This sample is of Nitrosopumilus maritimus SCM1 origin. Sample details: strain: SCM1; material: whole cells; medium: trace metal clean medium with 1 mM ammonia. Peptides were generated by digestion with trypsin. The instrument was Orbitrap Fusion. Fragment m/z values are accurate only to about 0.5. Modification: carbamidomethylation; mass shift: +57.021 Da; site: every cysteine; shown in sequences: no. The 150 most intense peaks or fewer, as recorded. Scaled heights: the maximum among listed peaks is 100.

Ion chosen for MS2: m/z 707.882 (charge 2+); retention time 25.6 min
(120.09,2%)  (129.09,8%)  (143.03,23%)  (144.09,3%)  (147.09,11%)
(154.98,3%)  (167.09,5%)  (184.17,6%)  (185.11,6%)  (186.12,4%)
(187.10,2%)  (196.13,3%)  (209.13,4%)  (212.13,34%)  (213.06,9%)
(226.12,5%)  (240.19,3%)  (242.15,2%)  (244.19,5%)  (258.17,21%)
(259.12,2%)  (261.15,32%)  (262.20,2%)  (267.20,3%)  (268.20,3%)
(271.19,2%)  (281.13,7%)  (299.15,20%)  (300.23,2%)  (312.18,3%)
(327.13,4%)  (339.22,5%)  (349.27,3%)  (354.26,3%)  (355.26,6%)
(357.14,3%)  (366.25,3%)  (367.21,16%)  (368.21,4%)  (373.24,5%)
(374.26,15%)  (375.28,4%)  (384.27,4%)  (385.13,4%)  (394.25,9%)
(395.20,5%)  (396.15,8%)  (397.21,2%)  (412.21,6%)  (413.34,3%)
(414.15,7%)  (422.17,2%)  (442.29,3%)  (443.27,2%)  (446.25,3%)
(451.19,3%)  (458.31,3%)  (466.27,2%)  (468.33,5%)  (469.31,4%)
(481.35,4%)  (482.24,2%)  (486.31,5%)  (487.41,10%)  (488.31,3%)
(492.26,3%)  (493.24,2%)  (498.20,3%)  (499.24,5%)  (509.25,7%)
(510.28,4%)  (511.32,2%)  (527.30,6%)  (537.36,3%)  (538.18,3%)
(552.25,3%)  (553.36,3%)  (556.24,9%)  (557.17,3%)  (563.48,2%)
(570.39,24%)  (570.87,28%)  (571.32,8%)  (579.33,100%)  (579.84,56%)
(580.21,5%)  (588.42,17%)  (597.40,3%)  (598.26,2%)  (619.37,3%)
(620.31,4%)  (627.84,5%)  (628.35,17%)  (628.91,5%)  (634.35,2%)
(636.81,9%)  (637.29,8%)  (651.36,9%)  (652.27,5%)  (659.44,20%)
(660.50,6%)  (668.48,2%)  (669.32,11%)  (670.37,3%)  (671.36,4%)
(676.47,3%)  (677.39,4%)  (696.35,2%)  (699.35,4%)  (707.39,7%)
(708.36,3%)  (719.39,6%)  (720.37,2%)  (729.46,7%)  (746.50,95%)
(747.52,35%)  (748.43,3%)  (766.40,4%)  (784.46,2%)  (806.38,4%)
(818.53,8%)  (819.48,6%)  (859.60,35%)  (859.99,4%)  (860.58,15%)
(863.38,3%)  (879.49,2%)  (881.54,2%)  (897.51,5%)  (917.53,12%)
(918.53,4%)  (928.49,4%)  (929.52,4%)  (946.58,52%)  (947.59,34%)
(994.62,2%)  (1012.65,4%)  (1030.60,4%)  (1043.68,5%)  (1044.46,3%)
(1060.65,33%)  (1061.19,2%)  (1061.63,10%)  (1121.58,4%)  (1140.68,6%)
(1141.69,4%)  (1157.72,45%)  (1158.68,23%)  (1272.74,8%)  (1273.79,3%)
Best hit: AADPNSISATLLNK
Confidence in the match: almost certain
Modified residues: none | Bonds covered: 12 of 13 | From protein: Uncharacterized protein (Nmar_0999, A9A3G3) | Measured neutral mass: 1413.749 Da | Stretches of unproven order: none
Explained peaks: y1 at 147.09; y2 at 261.15; y3 at 374.26; y4 at 487.41; y5 at 588.42; y6 at 659.44; y7 at 746.50; y8 at 859.60; y9 at 946.58; y10 at 1060.65; y11 at 1157.72; y11^2 at 579.33; y12 at 1272.74; y12^2 at 636.81; b2 at 143.03; b3 at 258.17; b4 at 355.26; b6 at 556.24; b7 at 669.32; b10 at 928.49; y1-H2O at 129.09; y2-NH3 at 244.19; y7-NH3 at 729.46; y9-NH3 at 929.52; y11-NH3 at 1140.68; b3-H2O at 240.19; b5-H2O at 451.19; b6-H2O at 538.18; b7-H2O at 651.36; y5-H2O or y11-H2O^2 at 570.39; y3 M+1 at 375.28; y4 M+1 at 488.31; b6 M+1 at 557.17; y6 M+1 at 660.50; b7 M+1 at 670.37; y7 M+1 at 747.52; y9 M+1 at 947.59; y11-NH3 M+1 at 1141.69; y11 M+1 at 1158.68; y12 M+1 at 1273.79